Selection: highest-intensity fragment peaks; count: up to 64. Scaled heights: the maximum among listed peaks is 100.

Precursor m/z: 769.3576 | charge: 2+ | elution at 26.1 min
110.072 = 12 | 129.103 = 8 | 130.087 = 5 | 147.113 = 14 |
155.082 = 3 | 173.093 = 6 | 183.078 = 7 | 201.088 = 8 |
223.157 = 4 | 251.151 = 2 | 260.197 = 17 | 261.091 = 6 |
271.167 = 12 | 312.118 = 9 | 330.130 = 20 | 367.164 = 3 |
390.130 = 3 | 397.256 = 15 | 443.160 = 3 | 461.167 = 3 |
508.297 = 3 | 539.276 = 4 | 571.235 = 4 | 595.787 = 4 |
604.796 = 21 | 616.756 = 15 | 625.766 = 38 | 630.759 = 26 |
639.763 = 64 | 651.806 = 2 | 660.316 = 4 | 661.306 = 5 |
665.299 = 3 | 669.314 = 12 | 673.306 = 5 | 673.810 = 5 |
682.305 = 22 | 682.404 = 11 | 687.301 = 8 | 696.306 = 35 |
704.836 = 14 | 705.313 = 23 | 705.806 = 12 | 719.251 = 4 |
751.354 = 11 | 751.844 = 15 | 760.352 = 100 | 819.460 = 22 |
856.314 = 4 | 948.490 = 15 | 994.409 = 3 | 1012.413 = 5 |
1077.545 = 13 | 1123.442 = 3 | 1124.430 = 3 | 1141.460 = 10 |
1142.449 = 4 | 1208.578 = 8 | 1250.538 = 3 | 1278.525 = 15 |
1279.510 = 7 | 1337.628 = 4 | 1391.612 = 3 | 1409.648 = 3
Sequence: EAEMEEHREHIK
Probability correct: 0.99
Formula: C63H100N20O23S
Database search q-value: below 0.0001
Measured neutral mass: 1536.701 Da
Stretches of unproven order: none
Peaks accounted for:
* 147.113 = y1
* 260.197 = y2
* 397.256 = y3
* 682.404 = y5
* 819.460 = y6
* 1077.545 = y8
* 539.276 = y8^2
* 1208.578 = y9
* 604.796 = y9^2
* 1337.628 = y10
* 669.314 = y10^2
* 704.836 = y11^2
* 201.088 = b2
* 330.130 = b3
* 461.167 = b4
* 719.251 = b6
* 856.314 = b7
* 1012.413 = b8
* 1141.460 = b9
* 571.235 = b9^2
* 1278.525 = b10
* 639.763 = b10^2
* 1391.612 = b11
* 696.306 = b11^2
* 129.103 = y1-18
* 130.087 = y1-17
* 595.787 = y9-18^2
* 660.316 = y10-18^2
* 183.078 = b2-18
* 312.118 = b3-18
* 443.160 = b4-18
* 994.409 = b8-18
* 1123.442 = b9-18
* 1124.430 = b9-17
* 630.759 = b10-18^2
* 687.301 = b11-18^2
* 173.093 = a2
* 760.352 = p-18^2
* 223.157 = HI-28 internal
* 251.151 = HI internal
* 261.091 = EM internal
* 390.130 = EME internal
* 110.072 = imm. H

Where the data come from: Species in the dataset: Homo sapiens and Mus musculus. The protease here was trypsin. Acquisition was done on Q Exactive.